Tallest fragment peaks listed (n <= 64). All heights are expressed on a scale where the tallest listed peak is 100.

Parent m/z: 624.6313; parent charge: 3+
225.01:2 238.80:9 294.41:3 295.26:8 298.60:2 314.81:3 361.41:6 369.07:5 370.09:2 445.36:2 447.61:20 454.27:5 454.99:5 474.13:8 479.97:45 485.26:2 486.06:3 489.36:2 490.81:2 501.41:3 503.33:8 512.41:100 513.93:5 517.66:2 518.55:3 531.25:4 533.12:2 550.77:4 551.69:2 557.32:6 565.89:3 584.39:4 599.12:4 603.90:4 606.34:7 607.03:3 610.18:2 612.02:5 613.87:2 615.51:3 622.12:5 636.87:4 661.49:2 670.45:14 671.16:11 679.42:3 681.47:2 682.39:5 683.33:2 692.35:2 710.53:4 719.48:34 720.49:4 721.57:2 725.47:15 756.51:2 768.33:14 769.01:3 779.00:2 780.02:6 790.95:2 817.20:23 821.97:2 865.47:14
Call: AAPPPPPAPAPKT[Phospho]GT[Phospho]SVR (prob. 0.45) or AAPPPPPAPAPKT[Phospho]GTS[Phospho]VR (prob. 0.30) or AAPPPPPAPAPKTGT[Phospho]S[Phospho]VR (prob. 0.25)
These differ only in where the modification sits.
Ion assignments (top candidate):
225.01 2 ?
238.80 9 ?
294.41 3 ?
295.26 8 ?
298.60 2 ?
314.81 3 ?
361.41 6 ?
369.07 5 ?
370.09 2 ?
445.36 2 ?
447.61 20 ?
454.27 5 ?
454.99 5 ?
474.13 8 ?
479.97 45 ?
485.26 2 ?
486.06 3 ?
489.36 2 ?
490.81 2 ?
501.41 3 y(5)-H3PO4
503.33 8 y(8)²⁺ or a(6)
512.41 100 y(15)-H3PO4³⁺ or y(14)³⁺
513.93 5 ?
517.66 2 ?
518.55 3 ?
531.25 4 b(6)
533.12 2 ?
550.77 4 ?
551.69 2 ?
557.32 6 ?
565.89 3 ?
584.39 4 ?
599.12 4 y(5)
603.90 4 ?
606.34 7 ?
607.03 3 ?
610.18 2 ?
612.02 5 ?
613.87 2 ?
615.51 3 ?
622.12 5 ?
636.87 4 ?
661.49 2 ?
670.45 14 ?
671.16 11 y(12)²⁺ or y(13)-H3PO4²⁺
679.42 3 ?
681.47 2 ?
682.39 5 y(6)-H3PO4
683.33 2 y(6)-H3PO4+i
692.35 2 ?
710.53 4 ?
719.48 34 y(14)-H3PO4²⁺ or y(13)²⁺
720.49 4 ?
721.57 2 ?
725.47 15 ?
756.51 2 b(15)²⁺
768.33 14 y(14)²⁺
769.01 3 ?
779.00 2 ?
780.02 6 ?
790.95 2 ?
817.20 23 y(15)²⁺
821.97 2 ?
865.47 14 y(16)²⁺

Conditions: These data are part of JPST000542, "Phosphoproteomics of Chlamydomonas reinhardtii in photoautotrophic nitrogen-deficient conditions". Phosphopeptide-enriched digests of Chlamydomonas cells analysed by LC-MS/MS on an LTQ Orbitrap. Experimental condition: organism: Chlamydomonas reinhardtii; material: cells; genotype: tar1-1 mutant; medium: photoautotrophic, nitrogen-deficient, air with 5% CO2. Proteolytic enzyme: trypsin. The instrument was LTQ Orbitrap. The fragment scans are low resolution (about ±0.5 m/z).